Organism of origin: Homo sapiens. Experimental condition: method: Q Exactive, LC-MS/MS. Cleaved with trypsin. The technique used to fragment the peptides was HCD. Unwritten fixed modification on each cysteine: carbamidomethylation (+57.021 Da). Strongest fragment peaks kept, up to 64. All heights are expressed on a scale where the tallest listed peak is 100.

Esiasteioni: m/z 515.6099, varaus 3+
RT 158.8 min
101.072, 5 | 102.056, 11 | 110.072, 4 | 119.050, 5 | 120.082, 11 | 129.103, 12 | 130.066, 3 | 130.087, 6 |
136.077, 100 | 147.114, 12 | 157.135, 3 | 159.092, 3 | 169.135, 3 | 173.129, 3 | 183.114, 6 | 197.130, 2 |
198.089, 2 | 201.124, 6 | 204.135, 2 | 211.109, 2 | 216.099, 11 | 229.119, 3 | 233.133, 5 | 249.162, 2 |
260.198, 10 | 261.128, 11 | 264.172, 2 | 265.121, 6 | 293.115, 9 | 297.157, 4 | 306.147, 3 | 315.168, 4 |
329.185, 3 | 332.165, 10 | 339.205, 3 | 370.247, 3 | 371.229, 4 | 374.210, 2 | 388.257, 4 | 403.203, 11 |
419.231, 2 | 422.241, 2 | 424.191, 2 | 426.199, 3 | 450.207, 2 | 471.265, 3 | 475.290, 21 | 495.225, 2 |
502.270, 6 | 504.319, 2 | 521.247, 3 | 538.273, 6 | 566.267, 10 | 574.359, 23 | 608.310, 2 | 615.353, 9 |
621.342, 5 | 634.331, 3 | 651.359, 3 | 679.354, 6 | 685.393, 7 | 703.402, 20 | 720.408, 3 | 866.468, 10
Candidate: M[Oxidation]LAAYLYEVSQLK (prob. 99%)
Molecular formula: C71H113N15O21S
Calculated monoisotopic mass: 1543.7956 Da
Precursor error: +7.9 ppm
Bond coverage: 11 of 12
Precursor neutral mass: 1543.808 Da
Residues whose order the peaks leave open: M1-L2
Interpreted peaks: 136.08 is immonium Y, 574.36 is y5+, 475.29 is y4+, 703.40 is y6+, 147.11 is y1+, 129.10 is y1-H2O+, 216.10 is int. SQ, 102.06 is immonium E, 261.13 is b2+, 403.20 is b4+, 260.20 is y2+, 566.27 is b5+, 332.17 is b3+, 866.47 is y7+, 615.35 is b6-CH4SO+, 293.12 is int. YE, 685.39 is y6-H2O+, 538.27 is a5+, 502.27 is b5-CH4SO+, 130.09 is y1-NH3+, 265.12 is int. YE-CO, 679.35 is b6+, 201.12 is int. EV-CO, 101.07 is immonium Q, 233.13 is a2+, 371.23 is y3-NH3+, 315.17 is int. VSQ, 297.16 is int. VSQ-H2O, 388.26 is y3+, 306.15 is int. AAY, 229.12 is int. EV, 329.19 is int. SQL, 651.36 is a6+, 339.21 is b4-CH4SO+, 370.25 is y3-H2O+, 634.33 is y11-NH3++, 198.09 is int. SQ-H2O, 197.13 is b2-CH4SO+, 211.11 is int. EV-H2O, 419.23 is int. LAAY